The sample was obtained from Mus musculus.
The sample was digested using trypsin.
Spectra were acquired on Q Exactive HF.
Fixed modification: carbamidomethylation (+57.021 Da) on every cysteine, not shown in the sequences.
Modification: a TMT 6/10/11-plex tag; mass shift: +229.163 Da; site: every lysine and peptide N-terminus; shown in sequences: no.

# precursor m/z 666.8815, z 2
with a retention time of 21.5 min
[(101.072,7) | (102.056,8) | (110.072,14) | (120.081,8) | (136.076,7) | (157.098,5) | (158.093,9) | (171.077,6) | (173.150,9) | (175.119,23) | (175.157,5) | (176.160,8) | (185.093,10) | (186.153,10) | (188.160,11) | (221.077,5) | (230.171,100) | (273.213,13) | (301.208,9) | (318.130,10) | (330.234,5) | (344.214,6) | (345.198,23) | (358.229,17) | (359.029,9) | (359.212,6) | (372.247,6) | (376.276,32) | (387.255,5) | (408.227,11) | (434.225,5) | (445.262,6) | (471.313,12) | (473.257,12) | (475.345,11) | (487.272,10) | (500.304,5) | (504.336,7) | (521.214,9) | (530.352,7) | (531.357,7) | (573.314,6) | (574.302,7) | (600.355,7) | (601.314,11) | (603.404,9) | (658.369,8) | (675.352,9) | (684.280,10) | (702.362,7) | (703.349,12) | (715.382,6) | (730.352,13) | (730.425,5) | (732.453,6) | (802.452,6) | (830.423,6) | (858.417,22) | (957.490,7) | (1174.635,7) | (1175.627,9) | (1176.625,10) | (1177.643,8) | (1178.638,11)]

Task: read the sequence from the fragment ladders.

Neutral mass 1331.748 Da (precursor m/z 666.8815, 2+).

y ions in order from the C-terminus, measured from water plus a proton (19.018):
y1 376.276: +357.258 = K(+229.16)
y2 475.345: +99.069 = V
y3 603.404: +128.059 = Q
y4 732.453: +129.049 = E
MH+ exceeds the last y ion by 600.30, corresponding to unidentified residues

b series, read from the N-terminus, beginning at a proton (1.007):
b1 345.198: +344.191 = D with the terminal +229.16
b2 473.257: +128.059 = Q
b3 601.314: +128.057 = Q
b4 730.352: +129.038 = E
b5 858.417: +128.065 = Q
b6 957.490: +99.073 = V
From the last b ion to the whole peptide (MH+ - H2O): 357.26 = K(+229.16)

matched_peptide = DQQEQVK; calculated_mass = 1331.745 Da.

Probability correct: 99%
Assignments:
m/z 376.276: y1
m/z 475.345: y2
m/z 603.404: y3
m/z 732.453: y4
m/z 345.198: b1
m/z 473.257: b2
m/z 601.314: b3
m/z 730.352: b4
m/z 858.417: b5
m/z 957.490: b6
m/z 445.262: a2
m/z 702.362: a4
m/z 830.423: a5
m/z 658.369: prec-NH3²⁺
m/z 101.072: imm(Q)
m/z 102.056: imm(E)
m/z 230.171: intact tag